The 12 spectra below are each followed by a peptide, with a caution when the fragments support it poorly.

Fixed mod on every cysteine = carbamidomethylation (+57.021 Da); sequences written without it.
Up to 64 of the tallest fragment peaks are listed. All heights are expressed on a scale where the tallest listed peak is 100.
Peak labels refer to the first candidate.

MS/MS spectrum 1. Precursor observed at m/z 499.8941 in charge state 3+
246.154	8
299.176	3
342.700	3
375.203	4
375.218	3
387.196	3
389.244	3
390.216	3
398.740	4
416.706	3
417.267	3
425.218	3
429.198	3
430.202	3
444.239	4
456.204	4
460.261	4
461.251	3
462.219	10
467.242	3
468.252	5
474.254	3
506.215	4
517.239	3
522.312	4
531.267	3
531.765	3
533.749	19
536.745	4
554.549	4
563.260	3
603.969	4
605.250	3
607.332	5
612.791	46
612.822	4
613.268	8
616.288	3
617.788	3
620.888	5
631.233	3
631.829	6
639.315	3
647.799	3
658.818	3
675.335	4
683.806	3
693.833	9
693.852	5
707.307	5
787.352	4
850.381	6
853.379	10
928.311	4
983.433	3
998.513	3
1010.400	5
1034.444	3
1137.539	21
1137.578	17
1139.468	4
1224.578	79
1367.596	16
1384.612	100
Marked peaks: 246.154 = y2; 375.203 = y3; 853.379 = y7; 533.749 = y9++; 1137.539 = y10; 1224.578 = y11; 612.791 = y11++; 1384.612 = y12; 1367.596 = y12-NH3; 683.806 = y12-H2O++
Possible peptides:
- ICSAGRFSEDEAR: 99%
PTMs: only the fixed ones; Residues whose order the peaks leave open: G5-R6, F7-D10, A12-R13

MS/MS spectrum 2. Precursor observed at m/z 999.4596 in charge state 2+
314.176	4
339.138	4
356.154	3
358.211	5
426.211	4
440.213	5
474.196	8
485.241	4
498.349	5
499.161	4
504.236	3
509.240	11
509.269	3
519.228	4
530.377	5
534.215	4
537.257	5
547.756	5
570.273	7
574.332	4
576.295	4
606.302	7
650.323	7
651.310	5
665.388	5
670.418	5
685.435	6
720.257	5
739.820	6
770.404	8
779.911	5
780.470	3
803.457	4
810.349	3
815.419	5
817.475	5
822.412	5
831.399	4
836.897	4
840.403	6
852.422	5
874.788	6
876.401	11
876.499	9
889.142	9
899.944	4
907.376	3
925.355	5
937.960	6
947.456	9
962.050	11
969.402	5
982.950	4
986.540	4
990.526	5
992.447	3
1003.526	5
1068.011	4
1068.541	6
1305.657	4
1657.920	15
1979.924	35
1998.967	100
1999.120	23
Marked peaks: 650.323 = b6; 810.349 = b7; 925.355 = b8; 356.154 = b4-H2O; 519.228 = b5-H2O; 907.376 = b8-H2O
Possible peptides:
- QASSYICDAGEELAELNK: 60%

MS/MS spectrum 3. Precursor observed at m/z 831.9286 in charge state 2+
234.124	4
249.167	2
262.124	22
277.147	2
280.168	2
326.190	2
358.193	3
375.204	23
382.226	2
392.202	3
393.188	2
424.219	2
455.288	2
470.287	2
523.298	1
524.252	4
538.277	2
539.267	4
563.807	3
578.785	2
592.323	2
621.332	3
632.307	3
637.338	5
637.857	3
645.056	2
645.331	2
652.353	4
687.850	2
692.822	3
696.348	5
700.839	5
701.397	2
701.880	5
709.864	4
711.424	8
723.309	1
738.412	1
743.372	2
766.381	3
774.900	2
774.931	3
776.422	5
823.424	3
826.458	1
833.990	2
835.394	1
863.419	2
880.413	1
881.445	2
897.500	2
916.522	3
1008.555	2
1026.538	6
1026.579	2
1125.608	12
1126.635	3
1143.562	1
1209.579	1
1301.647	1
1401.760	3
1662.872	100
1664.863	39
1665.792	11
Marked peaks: 711.424 = y6; 826.458 = y7; 897.500 = y8; 1026.538 = y9; 1125.608 = y10; 1401.760 = y12; 774.900 = y13++; 262.124 = b2; 375.204 = b3; 538.277 = b4; 637.338 = b5; 766.381 = b6; 1209.579 = b10; 632.307 = b11-NH3++; 700.839 = b12-NH3++; 234.124 = a2; 823.424 = precursor-NH3++; 523.298 = int FIYV
Possible peptides:
- NFIYVEADKEAHVK: 99%
PTMs: none; Residues whose order the peaks leave open: K9-E10, A11-K14

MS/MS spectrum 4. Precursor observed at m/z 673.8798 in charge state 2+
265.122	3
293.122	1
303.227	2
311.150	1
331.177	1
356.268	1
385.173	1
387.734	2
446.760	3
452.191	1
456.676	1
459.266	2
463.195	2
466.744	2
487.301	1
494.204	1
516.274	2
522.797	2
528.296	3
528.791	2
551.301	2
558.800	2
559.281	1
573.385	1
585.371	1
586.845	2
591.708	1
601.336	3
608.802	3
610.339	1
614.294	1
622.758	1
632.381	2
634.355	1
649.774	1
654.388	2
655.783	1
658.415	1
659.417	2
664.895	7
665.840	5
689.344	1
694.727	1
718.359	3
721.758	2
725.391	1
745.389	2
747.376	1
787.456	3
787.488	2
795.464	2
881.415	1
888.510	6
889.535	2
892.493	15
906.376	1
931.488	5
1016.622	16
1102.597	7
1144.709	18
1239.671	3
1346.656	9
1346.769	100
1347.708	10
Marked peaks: 658.415 = y6; 787.456 = y7; 888.510 = y8; 1016.622 = y9; 1144.709 = y10; 459.266 = b4; 689.344 = b6; 931.488 = b8; 551.301 = b10++; 528.296 = y5-NH3; 1346.769 = precursor
Possible peptides:
- SDKKTEIEGLVK: 90%
PTMs: none; Residues whose order the peaks leave open: S1-D2, I7-E8, G9-L10, V11-K12

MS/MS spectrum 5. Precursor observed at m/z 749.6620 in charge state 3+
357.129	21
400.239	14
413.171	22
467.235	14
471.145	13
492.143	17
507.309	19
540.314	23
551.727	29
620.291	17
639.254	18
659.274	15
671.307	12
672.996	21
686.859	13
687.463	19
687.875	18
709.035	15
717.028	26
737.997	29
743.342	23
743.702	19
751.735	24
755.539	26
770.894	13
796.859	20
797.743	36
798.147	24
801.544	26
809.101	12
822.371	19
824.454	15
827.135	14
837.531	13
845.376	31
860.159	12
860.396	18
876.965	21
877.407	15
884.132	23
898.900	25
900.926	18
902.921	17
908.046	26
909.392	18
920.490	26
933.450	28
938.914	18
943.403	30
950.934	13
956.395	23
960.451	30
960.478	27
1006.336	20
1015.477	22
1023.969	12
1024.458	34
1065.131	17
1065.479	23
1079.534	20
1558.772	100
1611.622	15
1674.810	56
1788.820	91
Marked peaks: 687.463 = y6; 686.859 = y11++; 1558.772 = y13; 1788.820 = y15; 1023.969 = y17++; 1006.336 = b9; 770.894 = y13-H2O++; 950.934 = y16-NH3++
Possible peptides:
- EAEEDDGEMYDEFGNLKKK: 90%
PTMs: none; Residues whose order the peaks leave open: E1-A2, G7-E8, Y10-F13, G14-K19

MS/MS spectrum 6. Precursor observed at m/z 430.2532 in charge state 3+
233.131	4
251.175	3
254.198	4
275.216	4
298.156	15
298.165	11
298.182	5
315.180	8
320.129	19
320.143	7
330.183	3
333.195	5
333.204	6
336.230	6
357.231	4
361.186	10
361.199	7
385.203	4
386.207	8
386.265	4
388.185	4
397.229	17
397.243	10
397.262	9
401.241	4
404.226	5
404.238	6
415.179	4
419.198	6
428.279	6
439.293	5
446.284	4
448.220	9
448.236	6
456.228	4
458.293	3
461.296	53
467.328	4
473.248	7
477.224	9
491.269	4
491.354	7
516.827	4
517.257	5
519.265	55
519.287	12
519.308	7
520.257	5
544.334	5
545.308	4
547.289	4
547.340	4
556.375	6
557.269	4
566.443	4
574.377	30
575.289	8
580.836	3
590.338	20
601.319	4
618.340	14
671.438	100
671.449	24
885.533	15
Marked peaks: 275.216 = y2; 461.296 = y3; 574.377 = y4; 671.438 = y5; 885.533 = y7; 545.308 = y9++; 404.226 = b4; 519.265 = b5; 618.340 = b6; 491.269 = a5; 590.338 = a6; 320.129 = int GFD; 333.195 = int KGF; 397.229 = int PLW; 419.198 = int GFDV
Possible peptides:
- AKGFDVPLWKK: 99%
PTMs: none; Residues whose order the peaks leave open: A1-K2, G3-F4

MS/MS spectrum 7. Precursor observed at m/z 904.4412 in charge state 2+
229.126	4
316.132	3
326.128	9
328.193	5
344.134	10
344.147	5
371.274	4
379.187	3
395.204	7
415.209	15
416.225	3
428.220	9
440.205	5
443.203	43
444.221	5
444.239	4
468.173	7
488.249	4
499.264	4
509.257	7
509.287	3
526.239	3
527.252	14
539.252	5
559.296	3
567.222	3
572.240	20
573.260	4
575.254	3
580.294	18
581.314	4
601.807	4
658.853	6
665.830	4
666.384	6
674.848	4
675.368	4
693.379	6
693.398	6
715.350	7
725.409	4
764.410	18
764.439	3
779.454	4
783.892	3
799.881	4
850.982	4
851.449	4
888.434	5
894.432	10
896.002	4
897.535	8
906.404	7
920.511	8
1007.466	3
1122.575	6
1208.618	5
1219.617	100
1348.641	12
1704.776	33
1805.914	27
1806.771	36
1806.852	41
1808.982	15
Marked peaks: 395.204 = y3; 580.294 = y5; 693.379 = y6; 764.410 = y7; 920.511 = y9; 1122.575 = y11; 1219.617 = y12; 1348.641 = y13; 674.848 = y13++; 509.257 = y10-H2O++; 601.807 = y12-NH3++; 665.830 = y13-H2O++; 715.350 = y14-H2O++; 328.193 = int VVE; 527.252 = int PSDGVA
Possible peptides:
- CTVVEPSDGVALANYGR: 99%
PTMs: only the fixed ones; Residues whose order the peaks leave open: C1-V4, S7-D8, G9-V10, A13-N14, Y15-R17

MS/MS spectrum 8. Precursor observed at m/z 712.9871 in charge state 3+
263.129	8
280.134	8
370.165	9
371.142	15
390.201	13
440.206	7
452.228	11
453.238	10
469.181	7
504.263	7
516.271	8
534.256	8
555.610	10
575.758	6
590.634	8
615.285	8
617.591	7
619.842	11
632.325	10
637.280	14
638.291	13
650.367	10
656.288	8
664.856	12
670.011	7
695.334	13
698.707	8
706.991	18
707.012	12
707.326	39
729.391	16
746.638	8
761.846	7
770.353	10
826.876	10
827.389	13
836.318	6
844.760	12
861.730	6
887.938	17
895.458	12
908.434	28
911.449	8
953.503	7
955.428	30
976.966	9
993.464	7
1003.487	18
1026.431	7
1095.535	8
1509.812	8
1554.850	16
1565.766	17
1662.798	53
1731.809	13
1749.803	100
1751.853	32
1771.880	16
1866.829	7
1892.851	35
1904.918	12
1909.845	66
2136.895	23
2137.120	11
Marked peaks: 504.263 = y4; 632.325 = y5; 390.201 = y6++; 908.434 = y7; 770.353 = y12++; 826.876 = y13++; 1749.803 = y14; 1909.845 = y15; 955.428 = y15++; 827.389 = b7; 615.285 = y5-NH3; 1731.809 = y14-H2O; 370.165 = b3-H2O; 371.142 = b3-NH3; 695.334 = b6-H2O; 1026.431 = b9-NH3; 706.991 = precursor-H2O+++; 707.326 = precursor-NH3+++
Possible peptides:
- QVCPLDNSEWEFQKYGH: 90%
PTMs: only the fixed ones; Residues whose order the peaks leave open: Q1-V2, D6-N7, S8-W10, K14-H17

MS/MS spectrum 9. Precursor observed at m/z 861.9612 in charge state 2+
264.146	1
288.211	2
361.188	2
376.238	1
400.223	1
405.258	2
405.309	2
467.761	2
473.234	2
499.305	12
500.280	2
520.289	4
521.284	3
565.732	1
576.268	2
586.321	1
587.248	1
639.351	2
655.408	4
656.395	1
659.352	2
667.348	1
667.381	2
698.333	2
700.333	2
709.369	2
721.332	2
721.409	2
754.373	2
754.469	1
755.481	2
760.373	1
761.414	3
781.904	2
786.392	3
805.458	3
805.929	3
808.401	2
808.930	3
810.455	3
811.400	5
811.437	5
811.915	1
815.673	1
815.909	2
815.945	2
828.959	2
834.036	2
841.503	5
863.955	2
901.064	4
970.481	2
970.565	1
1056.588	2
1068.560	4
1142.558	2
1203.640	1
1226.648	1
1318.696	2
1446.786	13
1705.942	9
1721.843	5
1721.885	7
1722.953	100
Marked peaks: 288.211 = y2; 499.305 = y4; 655.408 = y6; 754.469 = y7; 841.503 = y8; 1056.588 = y10; 1203.640 = y11; 1318.696 = y12; 1446.786 = y13; 405.258 = b3; 667.348 = b5; 754.373 = b6; 1068.560 = b9; 520.289 = y10-NH3++; 709.369 = b13-H2O++
Possible peptides:
- IYKDFSQSVGVPNIR: 99%
PTMs: none; Residues whose order the peaks leave open: I1-Y2, G10-V11, P12-N13, I14-R15

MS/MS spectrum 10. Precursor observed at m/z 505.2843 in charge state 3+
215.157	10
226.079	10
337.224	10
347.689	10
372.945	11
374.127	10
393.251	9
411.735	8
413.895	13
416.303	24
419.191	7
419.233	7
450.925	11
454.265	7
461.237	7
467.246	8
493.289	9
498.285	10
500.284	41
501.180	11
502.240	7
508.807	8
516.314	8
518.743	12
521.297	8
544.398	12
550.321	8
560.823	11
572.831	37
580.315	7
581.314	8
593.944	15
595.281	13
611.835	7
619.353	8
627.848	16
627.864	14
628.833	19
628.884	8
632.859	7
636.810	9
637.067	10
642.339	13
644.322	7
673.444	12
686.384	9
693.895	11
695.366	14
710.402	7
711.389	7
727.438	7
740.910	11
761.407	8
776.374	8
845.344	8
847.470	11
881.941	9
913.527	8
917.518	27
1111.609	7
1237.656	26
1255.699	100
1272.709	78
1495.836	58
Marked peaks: 416.303 = y3; 544.398 = y4; 673.444 = y5; 337.224 = y5++; 917.518 = y7; 572.831 = y9++; 1272.709 = y10; 627.848 = y10-H2O++; 580.315 = b5-NH3; 374.127 = int DEE
Possible peptides:
- QIQNLDEEKLKR: 99%
PTMs: none; Residues whose order the peaks leave open: Q1-I2, N4-L5, D6-E7, L10-R12

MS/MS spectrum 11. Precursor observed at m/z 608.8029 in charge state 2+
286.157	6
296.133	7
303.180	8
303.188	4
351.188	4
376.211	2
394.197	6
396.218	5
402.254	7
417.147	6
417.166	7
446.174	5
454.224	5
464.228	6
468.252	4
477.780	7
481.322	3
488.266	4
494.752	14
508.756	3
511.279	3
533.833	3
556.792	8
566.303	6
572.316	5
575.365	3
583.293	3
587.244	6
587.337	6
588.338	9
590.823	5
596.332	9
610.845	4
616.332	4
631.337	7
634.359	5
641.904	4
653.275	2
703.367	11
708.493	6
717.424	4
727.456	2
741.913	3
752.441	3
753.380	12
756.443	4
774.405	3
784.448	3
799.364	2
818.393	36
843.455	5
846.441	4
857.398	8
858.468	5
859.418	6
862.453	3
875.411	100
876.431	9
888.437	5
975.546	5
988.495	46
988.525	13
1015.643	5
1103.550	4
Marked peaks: 303.180 = y2; 402.254 = y3; 588.338 = y4; 703.367 = y5; 818.393 = y6; 875.411 = y7; 988.495 = y8; 494.752 = y8++; 286.157 = y2-NH3; 857.398 = y7-H2O; 417.147 = int DDW
Possible peptides:
- DLLGDDWVQR: 99%
PTMs: none; Residues whose order the peaks leave open: D1-L2, Q9-R10

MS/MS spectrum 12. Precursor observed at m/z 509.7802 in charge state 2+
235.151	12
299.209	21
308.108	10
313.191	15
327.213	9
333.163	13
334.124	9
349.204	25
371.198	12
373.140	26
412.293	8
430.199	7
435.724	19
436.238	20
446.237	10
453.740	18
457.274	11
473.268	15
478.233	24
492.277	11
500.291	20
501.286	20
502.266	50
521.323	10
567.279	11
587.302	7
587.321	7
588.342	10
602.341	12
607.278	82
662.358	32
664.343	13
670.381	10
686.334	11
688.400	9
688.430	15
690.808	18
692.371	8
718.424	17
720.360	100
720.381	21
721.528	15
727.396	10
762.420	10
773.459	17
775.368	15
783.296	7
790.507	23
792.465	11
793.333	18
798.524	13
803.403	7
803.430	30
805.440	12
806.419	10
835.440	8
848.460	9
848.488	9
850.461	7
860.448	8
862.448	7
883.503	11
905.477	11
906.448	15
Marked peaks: 478.233 = y4; 607.278 = y5; 720.360 = y6; 848.460 = y7; 905.477 = y8; 299.209 = b3; 412.293 = b4; 670.381 = b6
Possible peptides:
- IGKLEESSR: 99%
PTMs: none; Residues whose order the peaks leave open: S7-R9

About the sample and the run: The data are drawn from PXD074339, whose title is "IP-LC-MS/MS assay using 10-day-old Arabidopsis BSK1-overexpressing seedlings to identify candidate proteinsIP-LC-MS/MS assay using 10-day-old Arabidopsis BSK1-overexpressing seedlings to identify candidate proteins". The material is from Arabidopsis thaliana. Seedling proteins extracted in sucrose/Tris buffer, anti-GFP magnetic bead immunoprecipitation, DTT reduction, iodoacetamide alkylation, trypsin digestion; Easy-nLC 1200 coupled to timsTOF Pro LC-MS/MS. Recorded for this sample: material: seedlings; time: 10 days; extract: anti-GFP immunoprecipitation. The digesting enzyme was trypsin. Instrument: timsTOF Pro (fragmentation by CID).